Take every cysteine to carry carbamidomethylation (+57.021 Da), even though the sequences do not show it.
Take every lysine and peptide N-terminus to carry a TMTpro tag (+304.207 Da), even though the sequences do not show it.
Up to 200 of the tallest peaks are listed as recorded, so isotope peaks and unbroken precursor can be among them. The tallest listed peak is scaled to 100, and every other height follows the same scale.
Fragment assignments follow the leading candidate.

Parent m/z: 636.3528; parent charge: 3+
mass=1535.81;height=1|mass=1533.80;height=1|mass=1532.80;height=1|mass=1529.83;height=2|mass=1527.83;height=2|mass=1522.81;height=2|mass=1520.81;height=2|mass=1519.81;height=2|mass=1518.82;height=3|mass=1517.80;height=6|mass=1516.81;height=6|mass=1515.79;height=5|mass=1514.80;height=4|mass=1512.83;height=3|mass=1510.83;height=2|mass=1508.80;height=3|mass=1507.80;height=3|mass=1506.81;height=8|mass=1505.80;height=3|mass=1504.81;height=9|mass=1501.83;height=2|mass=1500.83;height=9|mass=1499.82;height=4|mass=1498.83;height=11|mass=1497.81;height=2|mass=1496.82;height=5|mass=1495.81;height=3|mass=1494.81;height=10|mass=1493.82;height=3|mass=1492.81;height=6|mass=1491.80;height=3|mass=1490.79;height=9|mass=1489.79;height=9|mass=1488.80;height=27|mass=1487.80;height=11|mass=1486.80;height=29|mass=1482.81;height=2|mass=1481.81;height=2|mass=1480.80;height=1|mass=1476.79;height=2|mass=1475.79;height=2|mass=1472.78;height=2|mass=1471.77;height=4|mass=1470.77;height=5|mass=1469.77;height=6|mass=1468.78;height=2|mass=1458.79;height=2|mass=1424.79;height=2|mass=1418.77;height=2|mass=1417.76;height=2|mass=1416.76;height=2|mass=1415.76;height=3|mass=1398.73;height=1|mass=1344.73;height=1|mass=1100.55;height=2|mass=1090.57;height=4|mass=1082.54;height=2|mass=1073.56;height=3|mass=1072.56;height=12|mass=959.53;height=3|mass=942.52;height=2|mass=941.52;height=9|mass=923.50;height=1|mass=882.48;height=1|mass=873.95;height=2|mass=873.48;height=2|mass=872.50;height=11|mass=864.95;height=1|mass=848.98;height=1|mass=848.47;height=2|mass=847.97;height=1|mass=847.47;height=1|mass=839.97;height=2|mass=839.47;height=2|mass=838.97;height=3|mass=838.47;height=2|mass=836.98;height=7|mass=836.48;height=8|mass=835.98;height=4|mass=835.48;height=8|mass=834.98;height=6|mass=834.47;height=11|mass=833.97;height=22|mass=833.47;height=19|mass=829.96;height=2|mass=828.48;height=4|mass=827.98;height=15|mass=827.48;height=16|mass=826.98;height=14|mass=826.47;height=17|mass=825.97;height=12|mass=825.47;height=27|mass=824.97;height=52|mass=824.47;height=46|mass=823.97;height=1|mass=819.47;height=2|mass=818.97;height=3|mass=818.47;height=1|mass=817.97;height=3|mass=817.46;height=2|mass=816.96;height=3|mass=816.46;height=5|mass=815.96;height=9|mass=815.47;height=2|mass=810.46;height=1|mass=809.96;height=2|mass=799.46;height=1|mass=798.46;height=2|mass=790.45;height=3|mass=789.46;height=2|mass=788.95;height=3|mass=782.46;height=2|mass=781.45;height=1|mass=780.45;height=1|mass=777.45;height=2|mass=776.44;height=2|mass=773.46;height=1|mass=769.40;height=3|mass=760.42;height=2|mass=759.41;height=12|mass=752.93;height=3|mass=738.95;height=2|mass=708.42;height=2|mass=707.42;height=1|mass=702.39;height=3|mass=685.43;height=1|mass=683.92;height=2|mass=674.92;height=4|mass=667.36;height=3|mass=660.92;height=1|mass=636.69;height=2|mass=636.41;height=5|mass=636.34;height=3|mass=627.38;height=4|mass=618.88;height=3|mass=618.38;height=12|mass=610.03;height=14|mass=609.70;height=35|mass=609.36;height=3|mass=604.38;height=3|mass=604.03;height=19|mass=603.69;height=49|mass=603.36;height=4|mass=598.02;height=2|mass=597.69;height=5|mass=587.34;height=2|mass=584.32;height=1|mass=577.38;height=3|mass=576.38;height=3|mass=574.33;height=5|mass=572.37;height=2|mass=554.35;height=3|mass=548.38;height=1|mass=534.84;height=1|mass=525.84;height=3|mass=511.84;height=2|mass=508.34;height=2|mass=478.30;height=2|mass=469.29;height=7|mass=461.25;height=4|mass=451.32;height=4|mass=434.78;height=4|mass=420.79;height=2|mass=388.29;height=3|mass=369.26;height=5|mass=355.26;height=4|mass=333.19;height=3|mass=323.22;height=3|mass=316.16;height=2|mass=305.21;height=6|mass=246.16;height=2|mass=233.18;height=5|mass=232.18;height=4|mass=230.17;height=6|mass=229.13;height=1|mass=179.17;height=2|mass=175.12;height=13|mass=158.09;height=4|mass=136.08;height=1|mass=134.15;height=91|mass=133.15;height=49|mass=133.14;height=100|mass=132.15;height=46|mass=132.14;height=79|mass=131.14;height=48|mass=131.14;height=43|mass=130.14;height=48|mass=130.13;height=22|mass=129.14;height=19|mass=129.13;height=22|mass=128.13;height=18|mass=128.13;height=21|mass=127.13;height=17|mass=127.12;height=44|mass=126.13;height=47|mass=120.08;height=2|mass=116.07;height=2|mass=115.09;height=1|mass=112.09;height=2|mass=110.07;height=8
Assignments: y1 +R 175.12 | y2 +A 246.16 | y3 +S 333.19 | y4 +Q 461.25 | y5 +L 574.33 | y6 +Q 702.39 | y7 +G 759.41 | y8 +L 872.50 | b1²⁺ +K 369.26 | b2²⁺ +M 434.78 | b6²⁺ 667.36 | y1-NH3 158.09 | y2-NH3 229.13 | y3-NH3 316.16 | y9-H3PO4 941.52 | y10-H3PO4 1072.56 | b3-H3PO4²⁺ 469.29 | b4-H3PO4²⁺ 525.84 | b5-H3PO4²⁺ 554.35 | b6-H3PO4²⁺ 618.38 | b7-H3PO4²⁺ 674.92 | b8-H3PO4²⁺ 738.95 | b9-H3PO4²⁺ 782.46 | prec-H3PO4³⁺ 603.69 | imm. R-NH3 112.09 | cleaved tag 305.21 | reporter 126.13 | reporter 127.12 | reporter 127.13 | reporter 128.13 | reporter 128.13 | reporter 129.13 | reporter 129.14 | reporter 130.13 | reporter 130.14 | reporter 131.14 | reporter 131.14 | reporter 132.14 | reporter 132.15 | reporter 133.14 | reporter 133.15 | reporter 134.15 | prec-H3PO4³⁺ iso1 604.03 | b6-H3PO4²⁺ iso1 618.88 | y7 iso1 760.42 | y9-H3PO4 iso1 942.52 | y10-H3PO4 iso1 1073.56
Assignment: KMS[Phospho]LGQLQSAR (0.99)
Modified residues: phosphorylation on S3
Elemental formula: C66[13C]14H142N19[15N]4O25PS
Calculated mass: 1906.0357 Da
Mass error: +0.5 ppm
Share of listed intensity explained: 54%
Organism: Homo sapiens

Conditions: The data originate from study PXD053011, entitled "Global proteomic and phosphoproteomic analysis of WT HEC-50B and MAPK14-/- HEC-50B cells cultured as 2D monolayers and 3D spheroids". In terms of species, the sample is from Homo sapiens. The study asks how 3D spheroid culture, which mimics malignant peritoneal effusion, changes the proteome and phosphoproteome of high grade endometrial carcinoma cells, and whether the kinase MAPK14 (p38a) is needed for these changes. Wild type and MAPK14 knockout HEC-50B cells were grown as 2D monolayers or 3D spheroids for 12 days in biological triplicate, then TMTpro 16plex labelled and pooled. These runs are the phosphopeptide-enriched fractions of the pooled plex. Cleavage enzyme: trypsin. Acquisition: HCD on Orbitrap Exploris 480.